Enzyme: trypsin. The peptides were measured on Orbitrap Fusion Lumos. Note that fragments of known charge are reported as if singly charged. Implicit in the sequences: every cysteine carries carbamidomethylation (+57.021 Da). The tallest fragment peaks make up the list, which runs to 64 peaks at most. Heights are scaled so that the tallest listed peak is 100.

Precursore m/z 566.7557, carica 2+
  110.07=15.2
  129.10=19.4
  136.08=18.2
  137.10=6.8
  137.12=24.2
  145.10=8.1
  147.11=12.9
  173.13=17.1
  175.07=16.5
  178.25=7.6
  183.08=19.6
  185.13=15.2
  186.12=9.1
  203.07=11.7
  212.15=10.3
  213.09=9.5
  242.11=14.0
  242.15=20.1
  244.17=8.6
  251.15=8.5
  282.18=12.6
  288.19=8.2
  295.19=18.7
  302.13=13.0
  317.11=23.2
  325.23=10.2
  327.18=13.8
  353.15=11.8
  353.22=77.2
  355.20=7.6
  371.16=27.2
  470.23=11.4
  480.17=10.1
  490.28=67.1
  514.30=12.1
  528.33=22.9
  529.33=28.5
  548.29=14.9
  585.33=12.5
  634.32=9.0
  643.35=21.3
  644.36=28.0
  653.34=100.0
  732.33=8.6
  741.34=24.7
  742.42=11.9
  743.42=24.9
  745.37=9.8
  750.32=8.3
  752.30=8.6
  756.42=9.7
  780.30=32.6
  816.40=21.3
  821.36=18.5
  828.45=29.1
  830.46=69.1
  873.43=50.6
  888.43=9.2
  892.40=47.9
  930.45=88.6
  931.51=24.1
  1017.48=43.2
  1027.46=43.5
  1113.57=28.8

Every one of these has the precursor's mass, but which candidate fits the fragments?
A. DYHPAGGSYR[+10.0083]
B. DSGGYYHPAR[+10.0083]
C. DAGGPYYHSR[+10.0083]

Choice B (DSGGYYHPAR[+10.0083]). b and y ions that find a matching peak: 2 for A, 13 for B and 2 for C.

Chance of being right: 0.99
Identified fragments:
y1+	185.13
y3+	353.22
y4+	490.28
y5+	653.34
y5++	327.18
y6+	816.40
y7+	873.43
y8+	930.45
y9+	1017.48
b2+	203.07
b4+	317.11
b5+	480.17
b7+	780.30
a2+	175.07
a7+	752.30
Imm-H	110.07
Imm-Y	136.08